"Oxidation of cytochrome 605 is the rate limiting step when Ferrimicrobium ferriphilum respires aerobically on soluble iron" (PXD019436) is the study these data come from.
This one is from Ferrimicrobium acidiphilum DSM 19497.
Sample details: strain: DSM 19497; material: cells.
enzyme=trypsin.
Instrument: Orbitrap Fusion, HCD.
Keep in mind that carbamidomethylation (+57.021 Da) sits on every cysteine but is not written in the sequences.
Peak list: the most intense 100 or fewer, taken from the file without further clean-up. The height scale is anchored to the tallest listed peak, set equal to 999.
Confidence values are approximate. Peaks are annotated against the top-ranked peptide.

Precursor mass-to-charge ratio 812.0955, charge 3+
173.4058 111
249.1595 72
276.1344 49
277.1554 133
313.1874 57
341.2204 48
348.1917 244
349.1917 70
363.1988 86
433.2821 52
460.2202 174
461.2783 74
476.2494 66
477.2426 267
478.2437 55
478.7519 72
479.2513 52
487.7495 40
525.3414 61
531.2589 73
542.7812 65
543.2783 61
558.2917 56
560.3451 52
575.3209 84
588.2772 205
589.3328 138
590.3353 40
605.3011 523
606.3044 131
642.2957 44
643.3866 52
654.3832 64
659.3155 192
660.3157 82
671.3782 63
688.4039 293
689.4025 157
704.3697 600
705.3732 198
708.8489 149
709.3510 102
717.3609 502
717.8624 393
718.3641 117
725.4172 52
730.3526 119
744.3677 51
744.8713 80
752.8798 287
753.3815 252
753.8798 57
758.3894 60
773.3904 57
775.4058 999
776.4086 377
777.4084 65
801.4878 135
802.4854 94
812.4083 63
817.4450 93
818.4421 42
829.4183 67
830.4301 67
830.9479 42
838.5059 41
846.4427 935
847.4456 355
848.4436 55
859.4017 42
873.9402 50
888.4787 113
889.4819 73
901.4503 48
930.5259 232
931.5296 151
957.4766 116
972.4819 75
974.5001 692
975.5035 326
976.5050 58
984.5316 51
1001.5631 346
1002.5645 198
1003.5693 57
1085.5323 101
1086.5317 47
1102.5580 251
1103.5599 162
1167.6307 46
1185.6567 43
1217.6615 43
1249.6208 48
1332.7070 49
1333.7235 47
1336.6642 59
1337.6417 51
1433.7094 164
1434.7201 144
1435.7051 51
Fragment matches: 363.20 (y3 +STR), 477.24 (y4 +N), 605.30 (y5 +Q), 704.37 (y6 +V), 775.41 (y7 +A), 846.44 (y8 +A), 974.50 (y9 +Q), 487.75 (y9++), 1102.56 (y10 +Q), 1249.62 (y11 +F), 1336.66 (y12 +S), 1433.71 (y13 +P), 717.36 (y13++), 752.88 (y14++ +A), 873.94 (y16++ +LE), 277.16 (b2 +LY), 348.19 (b3 +A), 461.28 (b4 +L), 589.33 (b5 +Q), 688.40 (b6 +V), 801.49 (b7 +L), 930.53 (b8 +E), 1001.56 (b9 +A), 1185.66 (b11 +PS), 1332.71 (b12 +F), 460.22 (y4-NH3), 588.28 (y5-NH3), 758.39 (y7-NH3), 829.42 (y8-NH3), 957.48 (y9-NH3), 478.75 (y9-H2O++), 1085.53 (y10-NH3), 542.78 (y10-H2O++), 708.85 (y13-NH3++), 744.37 (y14-NH3++), 671.38 (b6-NH3), 984.53 (b9-NH3), 1167.63 (b11-H2O), 249.16 (a2), 433.28 (a4), 276.13 (int. FQ), 313.19 (int. ALQ), 341.22 (int. LQV), 476.25 (int. YALQ), 659.32 (int. PSFQQA), 349.19 (b3 iso1), 478.24 (y4 iso1), 479.25 (y9-H2O++ iso1), 543.28 (y10-H2O++ iso1), 590.34 (b5 iso1), 606.30 (y5 iso1), 660.32 (int. PSFQQA iso1), 689.40 (b6 iso1), 705.37 (y6 iso1), 709.35 (y13-NH3++ iso1), 717.86 (y13++ iso1), 718.36 (y13++ iso2), 744.87 (y14-NH3++ iso1), 753.38 (y14++ iso1), 753.88 (y14++ iso2), 776.41 (y7 iso1), 777.41 (y7 iso2), 802.49 (b7 iso1), 847.45 (y8 iso1), 848.44 (y8 iso2), 931.53 (b8 iso1), 975.50 (y9 iso1), 976.51 (y9 iso2), 1002.56 (b9 iso1), 1003.57 (b9 iso2), 1086.53 (y10-NH3 iso1), 1103.56 (y10 iso1), 1434.72 (y13 iso1)
Ranking:
1. LYALQVLEAPSFQQAAVQNSTR: 0.99
Theoretical neutral mass: 2433.2652 Da
Precursor mass error: -0.2 ppm
Share of listed intensity explained: 88%
Cleavages seen: 18 of 21